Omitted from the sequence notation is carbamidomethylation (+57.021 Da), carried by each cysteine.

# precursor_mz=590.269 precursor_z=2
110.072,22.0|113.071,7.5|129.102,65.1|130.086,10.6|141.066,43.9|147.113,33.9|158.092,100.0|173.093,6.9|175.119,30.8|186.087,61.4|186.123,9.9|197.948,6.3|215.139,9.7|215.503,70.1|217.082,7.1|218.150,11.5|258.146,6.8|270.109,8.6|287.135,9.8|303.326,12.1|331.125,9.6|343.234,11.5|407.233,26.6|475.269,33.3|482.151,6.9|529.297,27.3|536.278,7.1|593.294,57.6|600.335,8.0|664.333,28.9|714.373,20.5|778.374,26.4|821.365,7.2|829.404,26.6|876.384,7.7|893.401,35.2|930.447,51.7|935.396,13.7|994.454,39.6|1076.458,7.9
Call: NATDNAGEM[Oxidation]IK (0.99)
Intensity explained: 70%
Assignments:
158.092: a(2)
129.102: y(1)-H2O
186.087: b(2)
593.294: y(5)
930.447: y(9)-CH4SO
994.454: y(9)
893.401: y(8)
147.113: y(1)
664.333: y(6)
529.297: y(5)-CH4SO
407.233: y(3)
829.404: y(8)-CH4SO
778.374: y(7)
714.373: y(7)-CH4SO
343.234: y(3)-CH4SO
130.086: y(1)-NH3
287.135: b(3)
331.125: internal TDN
270.109: b(3)-NH3
600.335: y(6)-CH4SO
876.384: y(8)-NH3
536.278: y(4)
217.082: internal TD
173.093: internal AT

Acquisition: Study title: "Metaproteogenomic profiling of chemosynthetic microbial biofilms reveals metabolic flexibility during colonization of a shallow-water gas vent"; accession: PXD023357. Proteins extracted in Laemmli buffer with DTT, sonication, 95 °C, then urea; SDS-PAGE in-gel tryptic digest; label-free nanoLC-MS/MS on C18 with Q Exactive HF, data-dependent top-20 HCD; X!Tandem search against metagenomes. Sample details: organism: microbial mat metagenome (Epsilon- and Gammaproteobacteria); material: filamentous microbial biofilm; setting: shallow-water marine gas vent, about 3 m depth; extract: total protein, Laemmli buffer and urea, in-gel trypsin digest; method: label-free nanoLC-MS/MS, C18, Q Exactive HF, data-dependent acquisition. The digesting enzyme was trypsin.